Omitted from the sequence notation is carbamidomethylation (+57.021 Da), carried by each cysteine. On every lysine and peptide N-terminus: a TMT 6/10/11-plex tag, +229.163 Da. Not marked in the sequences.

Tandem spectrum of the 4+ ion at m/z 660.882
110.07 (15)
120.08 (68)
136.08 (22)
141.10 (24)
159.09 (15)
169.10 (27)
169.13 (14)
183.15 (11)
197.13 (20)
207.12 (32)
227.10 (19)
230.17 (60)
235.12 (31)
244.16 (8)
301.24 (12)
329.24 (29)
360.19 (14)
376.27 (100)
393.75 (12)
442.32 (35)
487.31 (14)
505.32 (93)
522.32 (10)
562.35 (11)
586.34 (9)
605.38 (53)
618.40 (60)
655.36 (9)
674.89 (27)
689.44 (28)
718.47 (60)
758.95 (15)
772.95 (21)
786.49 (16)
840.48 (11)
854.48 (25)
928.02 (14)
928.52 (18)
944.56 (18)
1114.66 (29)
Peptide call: VIYLPEVAPHPVYFPALEK, 0.99
Mods: only the fixed ones
Formula: C124[13C]8H200N24[15N]2O30
Monoisotopic mass: 2639.5133 Da
Share of listed intensity explained: 92%
Bond coverage: 14 of 18
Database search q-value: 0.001
Termini: one end was not made by the enzyme
Ion assignments: {"110.07": "imm. H", "120.08": "imm. F", "136.08": "imm. Y", "141.10": "internal AP-CO", "169.10": "internal AP", "169.13": "internal PV-CO", "197.13": "internal PV", "207.12": "internal PH-CO", "227.10": "internal PE", "230.17": "intact tag", "235.12": "internal PH", "244.16": "y2-H2O^2", "301.24": "a1", "329.24": "b1", "360.19": "internal PVY", "376.27": "y1", "393.75": "y5^2", "442.32": "b2", "487.31": "y2-H2O", "505.32": "y2", "605.38": "b3", "618.40": "y3", "674.89": "b10^2", "689.44": "y4", "718.47": "b4", "772.95": "b12^2", "786.49": "y5", "854.48": "b13^2", "928.02": "b14^2", "928.52": "b14^2 isotope", "944.56": "b6", "1114.66": "b8"}

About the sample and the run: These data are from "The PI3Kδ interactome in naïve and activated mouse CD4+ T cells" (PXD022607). The origin of the sample is Mus musculus. Sample details: material: CD4+ T cell blasts; extract: streptavidin affinity purification; mixed: p110δ-AviTag vs control pull-down, unstimulated vs TCR-stimulated. Proteins were subjected to digestion with trypsin. Run on Q Exactive Plus, fragmented with HCD.